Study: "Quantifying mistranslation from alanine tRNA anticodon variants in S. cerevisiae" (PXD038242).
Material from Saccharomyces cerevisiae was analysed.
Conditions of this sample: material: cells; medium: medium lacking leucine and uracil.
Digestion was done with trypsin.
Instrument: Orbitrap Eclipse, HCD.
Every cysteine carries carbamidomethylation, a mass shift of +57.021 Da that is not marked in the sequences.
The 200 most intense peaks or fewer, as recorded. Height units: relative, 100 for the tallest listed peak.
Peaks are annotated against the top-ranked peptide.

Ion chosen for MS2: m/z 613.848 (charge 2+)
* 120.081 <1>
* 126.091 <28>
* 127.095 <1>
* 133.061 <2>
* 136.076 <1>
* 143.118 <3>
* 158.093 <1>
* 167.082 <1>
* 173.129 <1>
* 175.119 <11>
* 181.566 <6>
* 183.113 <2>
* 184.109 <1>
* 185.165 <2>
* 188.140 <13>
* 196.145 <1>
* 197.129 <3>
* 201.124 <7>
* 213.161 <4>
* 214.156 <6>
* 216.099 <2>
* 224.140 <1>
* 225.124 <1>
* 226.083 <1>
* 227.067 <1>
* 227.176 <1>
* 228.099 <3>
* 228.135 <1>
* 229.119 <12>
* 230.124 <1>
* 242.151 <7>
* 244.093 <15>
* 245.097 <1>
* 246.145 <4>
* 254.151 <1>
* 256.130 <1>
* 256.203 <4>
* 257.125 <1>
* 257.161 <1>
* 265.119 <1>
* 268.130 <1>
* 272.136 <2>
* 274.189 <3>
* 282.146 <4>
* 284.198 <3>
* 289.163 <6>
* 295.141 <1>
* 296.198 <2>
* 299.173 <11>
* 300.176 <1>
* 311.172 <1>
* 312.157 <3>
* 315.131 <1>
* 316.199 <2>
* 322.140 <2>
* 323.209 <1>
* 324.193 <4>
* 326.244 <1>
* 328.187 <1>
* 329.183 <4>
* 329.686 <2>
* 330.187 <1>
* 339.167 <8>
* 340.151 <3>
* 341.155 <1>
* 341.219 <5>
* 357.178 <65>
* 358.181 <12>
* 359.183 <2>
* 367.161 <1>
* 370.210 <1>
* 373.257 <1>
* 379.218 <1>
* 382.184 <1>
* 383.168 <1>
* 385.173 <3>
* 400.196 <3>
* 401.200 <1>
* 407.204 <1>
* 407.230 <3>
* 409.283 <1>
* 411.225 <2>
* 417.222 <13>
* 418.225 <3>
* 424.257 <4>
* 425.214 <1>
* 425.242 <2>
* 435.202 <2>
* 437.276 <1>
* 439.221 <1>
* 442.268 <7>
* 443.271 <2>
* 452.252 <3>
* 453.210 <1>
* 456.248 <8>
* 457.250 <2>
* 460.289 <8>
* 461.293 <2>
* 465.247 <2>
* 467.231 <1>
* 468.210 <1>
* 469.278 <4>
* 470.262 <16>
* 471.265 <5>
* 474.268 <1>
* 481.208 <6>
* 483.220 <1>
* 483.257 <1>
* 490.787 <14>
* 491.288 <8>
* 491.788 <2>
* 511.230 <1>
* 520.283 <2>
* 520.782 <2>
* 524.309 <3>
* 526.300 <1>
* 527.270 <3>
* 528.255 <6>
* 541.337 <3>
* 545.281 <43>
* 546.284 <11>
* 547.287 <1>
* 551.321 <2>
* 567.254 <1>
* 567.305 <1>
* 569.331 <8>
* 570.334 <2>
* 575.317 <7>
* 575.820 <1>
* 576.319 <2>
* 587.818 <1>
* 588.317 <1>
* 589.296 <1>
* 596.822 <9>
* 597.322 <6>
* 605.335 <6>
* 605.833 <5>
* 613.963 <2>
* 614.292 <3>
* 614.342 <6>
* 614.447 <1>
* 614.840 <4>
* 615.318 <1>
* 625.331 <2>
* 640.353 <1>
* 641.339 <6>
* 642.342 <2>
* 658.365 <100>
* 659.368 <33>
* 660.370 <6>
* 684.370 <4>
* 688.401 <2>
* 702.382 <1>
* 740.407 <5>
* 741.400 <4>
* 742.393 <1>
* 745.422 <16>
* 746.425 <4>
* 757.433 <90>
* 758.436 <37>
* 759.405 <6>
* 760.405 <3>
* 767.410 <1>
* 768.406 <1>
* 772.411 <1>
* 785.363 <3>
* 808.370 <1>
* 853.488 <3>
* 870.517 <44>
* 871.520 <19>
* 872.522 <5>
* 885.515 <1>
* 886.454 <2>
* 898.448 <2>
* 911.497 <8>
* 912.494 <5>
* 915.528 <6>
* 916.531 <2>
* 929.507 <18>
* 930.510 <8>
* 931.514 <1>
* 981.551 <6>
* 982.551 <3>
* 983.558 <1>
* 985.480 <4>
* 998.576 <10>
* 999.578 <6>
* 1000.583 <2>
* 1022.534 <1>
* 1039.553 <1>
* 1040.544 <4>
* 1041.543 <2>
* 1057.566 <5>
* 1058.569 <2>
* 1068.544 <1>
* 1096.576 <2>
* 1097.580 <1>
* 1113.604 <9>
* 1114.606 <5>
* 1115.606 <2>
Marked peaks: y1-NH3 158.093; y1 175.119; int LV-CO 185.165; a2 201.124; int LV 213.161; int QL-CO 214.156; b2 229.119; b2+i 230.124; int QL 242.151; int QQ 257.125; y2-NH3 272.136; y2 289.163; int LVI 326.244; a3 329.183; a3+i 330.187; b3-H2O 339.167; b3-NH3 340.151; b3-NH3+i 341.155; int QLV 341.219; b3 357.178; b3+i 358.181; b3+2i 359.183; int IQQ 370.210; y6^2 379.218; y3-NH3 400.196; y3-NH3+i 401.200; y3 417.222; y3+i 418.225; a4 442.268; a4+i 443.271; b4-H2O 452.252; int DQLV 456.248; int DQLV+i 457.250; int VIQQ 469.278; b4 470.262; b4+i 471.265; y4-H2O 527.270; y4-NH3 528.255; a5 541.337; y4 545.281; y4+i 546.284; y4+2i 547.287; b5-H2O 551.321; b5 569.331; b5+i 570.334; prec-NH3^2 605.335; prec-NH3^2+i 605.833; y5-NH3 641.339; y5-NH3+i 642.342; y5 658.365; y5+i 659.368; y5+2i 660.370; y6-NH3 740.407; y6 757.433; y6+i 758.436; y7-NH3 853.488; y7 870.517; y7+i 871.520; y7+2i 872.522; y8-NH3 981.551; y8-NH3+i 982.551; y8-NH3+2i 983.558; y8 998.576; y8+i 999.578; y8+2i 1000.583; y9-NH3 1096.576; y9-NH3+i 1097.580; y9 1113.604; y9+i 1114.606; y9+2i 1115.606
Plausible peptides:
#1 LDQLVIQQNR (0.99)
Modified residues: none; Chemical formula: C52H91N17O17; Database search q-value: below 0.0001; From protein: ISWI chromatin-remodeling complex ATPase ISW1 (ISW1, P38144); Protein's organism: Saccharomyces cerevisiae; Observed mass: 1225.681 Da; Residues whose order the peaks leave open: none
Probable second peptide in the scan: NESLCSIYSR/2 at m/z 614.79, with b2 244.093; y3 425.214; y5 625.331; y6 785.363; y7 898.448; y8 985.480